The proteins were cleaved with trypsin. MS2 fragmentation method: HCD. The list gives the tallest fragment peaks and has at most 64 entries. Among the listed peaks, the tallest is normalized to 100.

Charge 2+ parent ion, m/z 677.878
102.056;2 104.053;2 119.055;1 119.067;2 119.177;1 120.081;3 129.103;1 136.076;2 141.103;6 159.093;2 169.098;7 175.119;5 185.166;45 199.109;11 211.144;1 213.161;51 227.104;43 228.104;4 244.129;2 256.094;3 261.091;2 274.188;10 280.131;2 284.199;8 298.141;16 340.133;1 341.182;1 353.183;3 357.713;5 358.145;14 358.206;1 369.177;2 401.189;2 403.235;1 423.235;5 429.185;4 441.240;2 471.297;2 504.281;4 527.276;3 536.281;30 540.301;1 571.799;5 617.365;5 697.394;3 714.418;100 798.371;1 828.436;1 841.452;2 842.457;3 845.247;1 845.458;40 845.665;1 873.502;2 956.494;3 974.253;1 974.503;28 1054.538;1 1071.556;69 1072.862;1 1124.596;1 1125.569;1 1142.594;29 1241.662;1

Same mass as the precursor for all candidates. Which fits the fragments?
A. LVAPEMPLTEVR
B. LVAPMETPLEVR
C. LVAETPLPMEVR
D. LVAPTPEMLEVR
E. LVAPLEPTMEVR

Candidate A: LVAPEMPLTEVR. Matched b and y ions by option: 17 for A, 13 for B, 11 for C, 11 for D and 11 for E.

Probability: 99%
Explained peaks: y6 = 714.418, y9 = 1071.556, b2 = 213.161, a2 = 185.166, int. PE = 227.104, y7 = 845.458, y9^2 = 536.281, y10 = 1142.594, y8 = 974.503, int. APE = 298.141, int. PEM = 358.145, int. PE-28 = 199.109, y2 = 274.188, b3 = 284.199, int. AP = 169.098, int. AP-28 = 141.103, y10^2 = 571.799, y7^2 = 423.235, y1 = 175.119, y5 = 617.365, y6^2 = 357.713, int. APEM = 429.185, y4 = 504.281, y6-17 = 697.394, y9-18^2 = 527.276, y8-18 = 956.494, int. APE-18 = 280.131, Imm-M = 104.053, Imm-E = 102.056, int. EM = 261.091, int. PLTE = 441.240, y3 = 403.235, y11 = 1241.662, y10-17 = 1125.569, int. PEM-18 = 340.133, y7-17 = 828.436, y9-17 = 1054.538, int. PL = 211.144